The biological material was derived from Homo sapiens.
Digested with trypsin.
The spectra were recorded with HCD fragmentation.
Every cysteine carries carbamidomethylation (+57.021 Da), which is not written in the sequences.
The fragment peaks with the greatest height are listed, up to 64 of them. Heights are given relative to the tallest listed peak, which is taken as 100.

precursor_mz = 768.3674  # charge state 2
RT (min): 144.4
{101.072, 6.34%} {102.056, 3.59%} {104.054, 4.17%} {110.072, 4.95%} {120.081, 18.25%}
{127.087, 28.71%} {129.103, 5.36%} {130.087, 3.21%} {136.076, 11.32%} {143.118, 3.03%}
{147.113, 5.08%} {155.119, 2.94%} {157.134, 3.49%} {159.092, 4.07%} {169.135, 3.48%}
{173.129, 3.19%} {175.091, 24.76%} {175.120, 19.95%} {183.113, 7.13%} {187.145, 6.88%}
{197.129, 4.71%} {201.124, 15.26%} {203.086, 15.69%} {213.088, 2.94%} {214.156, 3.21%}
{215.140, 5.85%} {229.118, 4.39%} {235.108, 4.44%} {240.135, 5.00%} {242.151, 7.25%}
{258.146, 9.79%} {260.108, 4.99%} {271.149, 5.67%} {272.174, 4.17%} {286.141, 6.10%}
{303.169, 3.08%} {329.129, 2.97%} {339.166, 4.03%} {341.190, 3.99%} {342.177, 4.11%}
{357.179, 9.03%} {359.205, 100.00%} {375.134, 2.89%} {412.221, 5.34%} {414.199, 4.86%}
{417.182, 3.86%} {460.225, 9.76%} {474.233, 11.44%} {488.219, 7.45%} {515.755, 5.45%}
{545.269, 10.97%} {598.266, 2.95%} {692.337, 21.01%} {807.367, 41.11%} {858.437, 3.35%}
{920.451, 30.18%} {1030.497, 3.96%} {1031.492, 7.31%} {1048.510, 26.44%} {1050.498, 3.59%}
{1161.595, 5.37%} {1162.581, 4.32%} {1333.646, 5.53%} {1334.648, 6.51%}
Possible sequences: {"AMGN(deam)LQIDFADPSR": "99%"}
PTMs: deamidation on N4; Precursor error: +7.6 ppm; Matched intensity: 73%; Backbone bonds with an ion: 11 of 13; Source protein: Guanine nucleotide-binding protein G(i) subunit alpha-2 (GNAI2, P04899); Location: 87-100; Measured neutral mass: 1534.720 Da; Order not shown by the fragments: A1-M2, P12-S13
Peaks accounted for:
101.072: imm(Q)
104.054: imm(M)
120.081: imm(F)
175.091: a2+
175.120: y1+
201.124: internal N(deam)L-CO
203.086: b2+
213.088: internal DP
214.156: internal LQ-CO
229.118: internal N(deam)L
242.151: internal LQ
260.108: b3+
286.141: internal GN(deam)L
342.177: y3-NH3+
357.179: internal N(deam)LQ
359.205: y3+
375.134: b4+
414.199: internal GN(deam)LQ
417.182: internal MGN(deam)L
460.225: a5+
474.233: y4+
488.219: b5+
515.755: y9-H2O++
545.269: y5+
598.266: b6-H2O+
692.337: y6+
807.367: y7+
920.451: y8+
1030.497: y9-H2O+
1031.492: y9-NH3+
1048.510: y9+
1161.595: y10+
1333.646: y12+
1334.648: y12+ 13C